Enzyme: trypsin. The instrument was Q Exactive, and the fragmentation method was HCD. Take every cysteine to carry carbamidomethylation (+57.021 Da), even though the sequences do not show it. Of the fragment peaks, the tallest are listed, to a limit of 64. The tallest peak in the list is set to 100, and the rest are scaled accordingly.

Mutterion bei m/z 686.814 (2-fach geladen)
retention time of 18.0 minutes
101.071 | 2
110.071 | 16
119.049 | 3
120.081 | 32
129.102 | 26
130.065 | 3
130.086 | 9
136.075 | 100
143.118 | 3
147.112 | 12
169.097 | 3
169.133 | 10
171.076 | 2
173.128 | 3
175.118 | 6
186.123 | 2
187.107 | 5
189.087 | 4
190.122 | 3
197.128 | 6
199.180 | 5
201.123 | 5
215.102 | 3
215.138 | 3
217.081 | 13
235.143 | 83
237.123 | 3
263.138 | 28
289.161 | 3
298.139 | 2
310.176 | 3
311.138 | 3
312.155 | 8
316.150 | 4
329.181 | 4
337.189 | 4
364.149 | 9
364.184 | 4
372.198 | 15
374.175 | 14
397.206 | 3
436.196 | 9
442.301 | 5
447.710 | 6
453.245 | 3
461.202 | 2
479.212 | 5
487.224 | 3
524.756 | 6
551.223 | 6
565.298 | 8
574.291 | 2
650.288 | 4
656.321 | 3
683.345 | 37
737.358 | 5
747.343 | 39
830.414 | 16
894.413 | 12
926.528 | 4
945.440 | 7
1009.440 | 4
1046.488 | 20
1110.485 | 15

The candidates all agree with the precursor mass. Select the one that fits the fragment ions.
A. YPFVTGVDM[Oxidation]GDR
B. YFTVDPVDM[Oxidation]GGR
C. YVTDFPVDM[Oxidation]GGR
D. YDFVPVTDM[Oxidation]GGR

The answer is C, YVTDFPVDM[Oxidation]GGR.

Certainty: 0.99
Explained peaks:
120.081 F immonium
136.075 Y immonium
169.133 internal PV-CO
173.128 internal VT-CO
175.118 y(1)
187.107 internal VD-CO
189.087 internal TD-CO
197.128 internal PV
201.123 internal VT
215.102 internal VD
217.081 internal TD
235.143 a(2)
263.138 b(2)
289.161 y(3)
298.139 internal VTD-H2O
312.155 internal PVD
316.150 internal VTD
364.149 internal TDF
364.184 b(3)
372.198 y(4)-CH4SO
374.175 y(7)++
436.196 y(4)
447.710 y(8)++
461.202 b(4)-H2O
479.212 b(4)
487.224 y(5)-CH4SO
551.223 y(5)
650.288 y(6)
683.345 y(7)-CH4SO
747.343 y(7)
830.414 y(8)-CH4SO
894.413 y(8)
945.440 y(9)-CH4SO
1009.440 y(9)
1046.488 y(10)-CH4SO
1110.485 y(10)